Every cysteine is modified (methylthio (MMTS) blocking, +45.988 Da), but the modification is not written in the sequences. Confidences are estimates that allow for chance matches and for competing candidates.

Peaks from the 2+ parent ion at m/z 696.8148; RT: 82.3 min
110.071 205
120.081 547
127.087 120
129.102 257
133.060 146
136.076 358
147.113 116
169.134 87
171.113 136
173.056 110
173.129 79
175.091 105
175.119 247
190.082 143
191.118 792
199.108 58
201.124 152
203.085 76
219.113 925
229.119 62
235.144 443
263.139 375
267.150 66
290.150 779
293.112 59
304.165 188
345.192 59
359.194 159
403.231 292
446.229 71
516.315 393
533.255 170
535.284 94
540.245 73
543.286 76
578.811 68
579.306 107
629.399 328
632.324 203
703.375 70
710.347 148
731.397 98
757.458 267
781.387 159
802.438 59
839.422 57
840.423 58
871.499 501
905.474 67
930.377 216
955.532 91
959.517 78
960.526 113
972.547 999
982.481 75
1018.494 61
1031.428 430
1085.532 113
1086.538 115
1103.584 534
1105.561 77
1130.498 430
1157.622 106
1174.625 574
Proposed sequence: YVVTCAGLYSDR - very likely
Matched intensity: 20% | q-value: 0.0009 | Protein's organism: Rattus norvegicus | Order not fixed by the main ion series: Y1-V2, G7-L8, Y9-D11
Ions assigned:
110.071 205 none
120.081 547 none
127.087 120 none
129.102 257 none
133.060 146 none
136.076 358 imm Y
147.113 116 none
169.134 87 none
171.113 136 none
173.056 110 none
173.129 79 none
175.091 105 none
175.119 247 y1
190.082 143 none
191.118 792 none
199.108 58 none
201.124 152 none
203.085 76 none
219.113 925 none
229.119 62 none
235.144 443 a2
263.139 375 b2
267.150 66 none
290.150 779 none
293.112 59 none
304.165 188 none
345.192 59 none
359.194 159 none
403.231 292 none
446.229 71 none
516.315 393 none
533.255 170 none
535.284 94 none
540.245 73 y4
543.286 76 none
578.811 68 none
579.306 107 none
629.399 328 none
632.324 203 none
703.375 70 none
710.347 148 y6
731.397 98 none
757.458 267 none
781.387 159 y7
802.438 59 none
839.422 57 none
840.423 58 none
871.499 501 none
905.474 67 none
930.377 216 y8
955.532 91 none
959.517 78 none
960.526 113 none
972.547 999 none
982.481 75 none
1018.494 61 none
1031.428 430 y9
1085.532 113 none
1086.538 115 none
1103.584 534 none
1105.561 77 none
1130.498 430 y10
1157.622 106 none
1174.625 574 none
Apparently also in the isolation window: AFAMTNQILVER (2+, m/z 696.87): b2 219.113, b3 290.150, y3 403.231, y4 516.315, y5 629.399, y6 757.458, y7 871.499, y8 972.547, y9 1103.584, y10 1174.625

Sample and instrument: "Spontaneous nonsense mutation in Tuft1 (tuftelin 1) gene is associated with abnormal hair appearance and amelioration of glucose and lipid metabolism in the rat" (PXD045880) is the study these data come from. The biological material was derived from Rattus norvegicus. Sample conditions: strain: BXH6 recombinant inbred; material: liver; genotype: wild type. Digested with trypsin. The mass spectrometer used was Orbitrap Exploris 480, with HCD as the fragmentation method.